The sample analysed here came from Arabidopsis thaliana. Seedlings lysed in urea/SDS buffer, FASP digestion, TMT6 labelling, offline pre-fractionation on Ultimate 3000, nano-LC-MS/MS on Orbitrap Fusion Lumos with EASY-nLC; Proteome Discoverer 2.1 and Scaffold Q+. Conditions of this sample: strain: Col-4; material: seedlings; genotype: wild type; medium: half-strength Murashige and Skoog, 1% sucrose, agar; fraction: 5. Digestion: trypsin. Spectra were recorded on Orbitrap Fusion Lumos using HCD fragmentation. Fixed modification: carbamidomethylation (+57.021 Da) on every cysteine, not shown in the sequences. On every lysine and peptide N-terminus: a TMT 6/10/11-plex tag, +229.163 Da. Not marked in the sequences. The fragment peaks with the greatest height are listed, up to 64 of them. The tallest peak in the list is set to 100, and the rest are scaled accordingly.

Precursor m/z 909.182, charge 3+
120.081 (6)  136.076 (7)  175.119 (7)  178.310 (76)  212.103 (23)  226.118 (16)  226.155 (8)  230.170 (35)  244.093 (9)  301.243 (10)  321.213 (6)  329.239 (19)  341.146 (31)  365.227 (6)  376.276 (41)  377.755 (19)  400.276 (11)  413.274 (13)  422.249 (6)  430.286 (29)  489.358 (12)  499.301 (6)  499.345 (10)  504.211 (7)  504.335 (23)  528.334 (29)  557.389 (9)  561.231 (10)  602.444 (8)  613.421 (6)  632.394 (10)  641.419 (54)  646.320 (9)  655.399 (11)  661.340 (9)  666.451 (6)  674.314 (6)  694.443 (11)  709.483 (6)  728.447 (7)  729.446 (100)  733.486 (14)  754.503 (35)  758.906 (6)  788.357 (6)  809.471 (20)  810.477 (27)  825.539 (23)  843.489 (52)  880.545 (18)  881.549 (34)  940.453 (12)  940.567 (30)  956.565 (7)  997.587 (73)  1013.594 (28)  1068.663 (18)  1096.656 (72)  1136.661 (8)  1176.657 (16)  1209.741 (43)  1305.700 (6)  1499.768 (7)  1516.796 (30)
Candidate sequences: {"VAQLLADGVIPNEYGINPQQK": "99%"}
Modifications: only the fixed ones
Formula: C117[13C]8H203N29[15N]2O36
Intensity explained: 69%
Bonds covered: 19 of 20
Residues whose order the peaks leave open: P11-N12
Peak annotations:
m/z 376.276: y1
m/z 504.335: y2
m/z 632.394: y3
m/z 729.446: y4
m/z 365.227: y4^2
m/z 843.489: y5
m/z 422.249: y5^2
m/z 956.565: y6
m/z 1013.594: y7
m/z 1176.657: y8
m/z 1305.700: y9
m/z 1516.796: y11
m/z 758.906: y11^2
m/z 329.239: b1
m/z 400.276: b2
m/z 528.334: b3
m/z 641.419: b4
m/z 754.503: b5
m/z 825.539: b6
m/z 940.567: b7
m/z 997.587: b8
m/z 1096.656: b9
m/z 1209.741: b10
m/z 1499.768: y11-17
m/z 301.243: a1
m/z 613.421: a4
m/z 1068.663: a9
m/z 212.103: PN internal
m/z 226.118: PQ internal
m/z 244.093: NE internal
m/z 341.146: PNE internal
m/z 504.211: PNEY internal
m/z 561.231: PNEYG internal
m/z 674.314: PNEYGI internal
m/z 136.076: imm(Y)
m/z 230.170: whole tag